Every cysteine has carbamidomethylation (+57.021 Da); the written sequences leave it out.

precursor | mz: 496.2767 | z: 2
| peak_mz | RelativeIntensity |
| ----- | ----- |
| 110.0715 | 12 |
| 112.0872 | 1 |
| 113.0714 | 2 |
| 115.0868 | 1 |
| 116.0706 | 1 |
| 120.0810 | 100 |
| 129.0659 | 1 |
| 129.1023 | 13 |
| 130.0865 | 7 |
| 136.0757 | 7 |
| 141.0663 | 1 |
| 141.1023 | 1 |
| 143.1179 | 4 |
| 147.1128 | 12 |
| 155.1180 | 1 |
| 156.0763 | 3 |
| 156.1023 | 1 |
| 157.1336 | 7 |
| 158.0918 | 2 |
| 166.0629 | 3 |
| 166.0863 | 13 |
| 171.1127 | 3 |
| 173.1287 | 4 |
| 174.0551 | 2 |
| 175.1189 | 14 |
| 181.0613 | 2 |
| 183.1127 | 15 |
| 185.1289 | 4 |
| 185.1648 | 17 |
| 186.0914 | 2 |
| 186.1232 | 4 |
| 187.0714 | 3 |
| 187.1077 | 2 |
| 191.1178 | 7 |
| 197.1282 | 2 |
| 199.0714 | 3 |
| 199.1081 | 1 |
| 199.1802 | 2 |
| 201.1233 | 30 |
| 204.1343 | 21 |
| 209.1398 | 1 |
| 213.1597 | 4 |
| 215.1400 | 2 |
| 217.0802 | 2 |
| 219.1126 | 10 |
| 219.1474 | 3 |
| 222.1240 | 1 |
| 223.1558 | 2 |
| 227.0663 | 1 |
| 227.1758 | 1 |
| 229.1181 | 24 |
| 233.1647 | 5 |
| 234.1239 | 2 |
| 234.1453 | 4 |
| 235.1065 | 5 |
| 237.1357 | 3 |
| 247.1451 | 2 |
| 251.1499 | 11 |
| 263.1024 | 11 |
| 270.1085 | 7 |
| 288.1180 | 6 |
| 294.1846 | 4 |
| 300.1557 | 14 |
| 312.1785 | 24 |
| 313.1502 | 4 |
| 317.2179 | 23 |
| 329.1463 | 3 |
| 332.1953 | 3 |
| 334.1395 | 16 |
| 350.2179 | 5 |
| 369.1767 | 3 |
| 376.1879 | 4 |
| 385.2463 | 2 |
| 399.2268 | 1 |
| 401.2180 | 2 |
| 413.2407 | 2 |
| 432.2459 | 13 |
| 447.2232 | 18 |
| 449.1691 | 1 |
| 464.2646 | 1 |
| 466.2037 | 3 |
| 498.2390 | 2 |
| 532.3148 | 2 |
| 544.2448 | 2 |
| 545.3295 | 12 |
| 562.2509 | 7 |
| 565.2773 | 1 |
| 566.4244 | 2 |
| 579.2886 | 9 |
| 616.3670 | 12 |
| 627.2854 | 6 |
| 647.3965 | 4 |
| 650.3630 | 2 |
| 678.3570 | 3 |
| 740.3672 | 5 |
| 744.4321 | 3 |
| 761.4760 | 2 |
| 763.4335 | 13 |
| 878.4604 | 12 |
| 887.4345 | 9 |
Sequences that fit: {"IDFALDIGK": 0.99}
Chemical formula: C46H74N10O14
Precursor mass error: +0.3 ppm
Bonds covered: 8 of 8
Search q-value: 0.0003
Matched peaks:
* 147.1128 = y1 +K
* 204.1343 = y2 +G
* 317.2179 = y3 +I
* 432.2459 = y4 +D
* 545.3295 = y5 +L
* 616.3670 = y6 +A
* 763.4335 = y7 +F
* 878.4604 = y8 +D
* 229.1181 = b2 +ID
* 376.1879 = b3 +F
* 447.2232 = b4 +A
* 129.1023 = y1-H2O
* 130.0865 = y1-NH3
* 186.1232 = y2-H2O
* 187.1077 = y2-NH3
* 201.1233 = a2
* 143.1179 = IG-CO internal
* 157.1336 = AL-CO internal
* 171.1127 = IG internal
* 185.1289 = AL internal
* 191.1178 = FA-CO internal
* 219.1126 = FA internal
* 235.1065 = DF-CO internal
* 263.1024 = DF internal
* 300.1557 = ALD internal
* 332.1953 = FAL internal
* 334.1395 = DFA internal
* 399.2268 = LDIG internal
* 413.2407 = ALDI internal
* 120.0810 = imm F

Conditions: Organisms in this study: Spodoptera frugiperda and Trichoplusia ni. Experimental condition: strain: Sf21; material: cells; extract: tryptic peptides, high pH reversed-phase prefractionated; method: MaxQuant Andromeda peak list, HCD FTMS. Proteins were proteolysed with trypsin. Peaks come from MaxQuant's processed lists, in which most multiply charged fragments are given as 1+.